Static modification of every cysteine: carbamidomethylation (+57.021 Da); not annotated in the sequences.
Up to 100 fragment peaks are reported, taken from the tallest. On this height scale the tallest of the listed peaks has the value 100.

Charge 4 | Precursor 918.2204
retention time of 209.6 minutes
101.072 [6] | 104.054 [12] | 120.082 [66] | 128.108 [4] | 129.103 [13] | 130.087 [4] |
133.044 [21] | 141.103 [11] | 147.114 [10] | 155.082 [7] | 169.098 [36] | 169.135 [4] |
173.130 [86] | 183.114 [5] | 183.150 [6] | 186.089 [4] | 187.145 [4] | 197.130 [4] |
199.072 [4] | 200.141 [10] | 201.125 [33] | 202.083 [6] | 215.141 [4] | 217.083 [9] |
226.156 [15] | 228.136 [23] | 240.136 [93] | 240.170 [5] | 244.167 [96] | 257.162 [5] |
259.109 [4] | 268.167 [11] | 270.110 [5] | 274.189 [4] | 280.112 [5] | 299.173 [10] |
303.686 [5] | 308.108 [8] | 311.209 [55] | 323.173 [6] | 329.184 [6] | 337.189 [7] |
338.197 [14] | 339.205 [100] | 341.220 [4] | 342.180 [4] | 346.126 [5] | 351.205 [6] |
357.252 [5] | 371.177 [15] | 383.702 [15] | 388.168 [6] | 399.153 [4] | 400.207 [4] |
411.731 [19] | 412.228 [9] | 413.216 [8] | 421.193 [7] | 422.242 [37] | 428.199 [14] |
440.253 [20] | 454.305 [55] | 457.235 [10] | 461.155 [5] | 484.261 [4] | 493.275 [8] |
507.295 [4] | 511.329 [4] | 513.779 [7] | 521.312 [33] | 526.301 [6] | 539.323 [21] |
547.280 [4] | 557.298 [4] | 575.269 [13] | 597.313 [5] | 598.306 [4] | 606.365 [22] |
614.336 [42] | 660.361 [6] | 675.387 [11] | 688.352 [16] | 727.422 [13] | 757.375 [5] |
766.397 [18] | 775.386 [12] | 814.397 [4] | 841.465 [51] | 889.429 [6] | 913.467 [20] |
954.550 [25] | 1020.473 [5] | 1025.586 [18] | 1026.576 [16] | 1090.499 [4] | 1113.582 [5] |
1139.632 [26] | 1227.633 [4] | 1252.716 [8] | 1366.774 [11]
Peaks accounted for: y1 at 147.114 | y2 at 244.167 | y3 at 357.252 | y4 at 454.305 | y5 at 614.336 | y6 at 727.422 | y7 at 841.465 | y8 at 954.550 | y9 at 1025.586 | y10 at 1139.632 | y11 at 1252.716 | b2 at 201.125 | b5 at 440.253 | b6 at 539.323 | b11 at 1113.582 | y1-H2O at 129.103 | y1-NH3 at 130.087 | y2-H2O at 226.156 | y5-NH3 at 597.313 | b2-H2O at 183.114 | b4-H2O at 351.205 | b5-H2O at 422.242 | b6-H2O at 521.312 | b8-H2O at 675.387 | a2 at 173.130 | a6 at 511.329 | internal PA-CO at 141.103 | internal PG at 155.082 | internal PA at 169.098 | internal VP-CO at 169.135 | internal NA at 186.089 | internal TL-CO at 187.145 | internal VP at 197.130 | internal SE-H2O at 199.072 | internal LN-CO at 200.141 | internal SGG at 202.083 | internal TL at 215.141 | internal SE at 217.083 | internal LN at 228.136 | internal PAA at 240.136 | internal VPA at 268.167 | internal CF-CO at 280.112 | internal LNA at 299.173 | internal CF at 308.108 | internal TLN at 329.184 | internal VPAA at 339.205 | internal LNL at 341.220 | internal NLN at 342.180 | internal SEE at 346.126 | internal LCP at 371.177 | internal NLC at 388.168 | internal NLNA at 413.216 | internal ICF at 421.193 | internal PGIC at 428.199 | internal SEED at 461.155 | internal LCPL at 484.261 | internal PGICF at 575.269 | internal PGICFL at 688.352 | imm(M) at 104.054 | imm(F) at 120.082 | imm(C(cam)) at 133.044
Assignment: TVPAAVPGICFLSGGMSEEDATLNLNAINLCPLPK
Estimated confidence: 0.90
Modifications: only the fixed ones; Elemental formula: C160H261N41O51S3; Backbone bonds with an ion: 15 of 34; Neutral mass: 3668.852 Da; Order not shown by the fragments: T1-V2, P3-A5, P7-F11, L12-N24

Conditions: The sample analysed here came from Homo sapiens. Recorded for this sample: method: Q Exactive, LC-MS/MS. Proteins were proteolysed with trypsin. The fragmentation method was HCD.